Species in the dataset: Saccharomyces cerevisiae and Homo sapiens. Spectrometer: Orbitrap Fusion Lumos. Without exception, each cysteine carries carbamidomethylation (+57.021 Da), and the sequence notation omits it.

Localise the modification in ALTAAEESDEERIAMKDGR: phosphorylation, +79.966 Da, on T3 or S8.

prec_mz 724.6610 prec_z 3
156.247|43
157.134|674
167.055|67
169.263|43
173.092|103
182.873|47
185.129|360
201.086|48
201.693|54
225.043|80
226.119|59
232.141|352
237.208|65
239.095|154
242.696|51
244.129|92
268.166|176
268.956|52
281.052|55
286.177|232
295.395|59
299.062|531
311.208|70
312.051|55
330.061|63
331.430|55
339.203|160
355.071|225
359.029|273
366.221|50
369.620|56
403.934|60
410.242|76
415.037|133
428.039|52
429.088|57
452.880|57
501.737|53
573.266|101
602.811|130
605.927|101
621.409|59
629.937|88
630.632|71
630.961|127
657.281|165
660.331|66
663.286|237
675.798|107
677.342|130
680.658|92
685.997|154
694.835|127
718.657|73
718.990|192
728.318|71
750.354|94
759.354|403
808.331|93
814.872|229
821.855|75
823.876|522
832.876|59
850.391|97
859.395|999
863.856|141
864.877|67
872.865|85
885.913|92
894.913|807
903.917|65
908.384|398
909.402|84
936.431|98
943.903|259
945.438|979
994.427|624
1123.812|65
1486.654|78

Position of the modification: S8. Written out: ALTAAEES(+79.97)DEERIAMKDGR. A fit to b3 at 286.177, y15^2 at 908.384 and y16^2 at 943.903 is obtained with S8 and not with T3.

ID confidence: high, 99%
Ions assigned: [(157.134, "a2"), (173.092, "int(TA)"), (185.129, "b2"), (201.086, "int(AE)"), (232.141, "y2"), (244.129, "int(KD)"), (268.166, "b3-H2O"), (286.177, "b3"), (339.203, "b4-H2O"), (410.242, "b5-H2O"), (602.811, "y10^2"), (663.286, "y17^3"), (677.342, "y6"), (694.835, "y12-H3PO4^2"), (718.657, "precursor-H2O^3"), (718.990, "precursor-NH3^3"), (759.354, "y13-H3PO4^2"), (823.876, "y14-H3PO4^2"), (859.395, "y15-H3PO4^2"), (863.856, "y14-H2O^2"), (872.865, "y14^2"), (894.913, "y16-H3PO4^2"), (908.384, "y15^2"), (943.903, "y16^2"), (945.438, "y17-H3PO4^2"), (994.427, "y17^2")]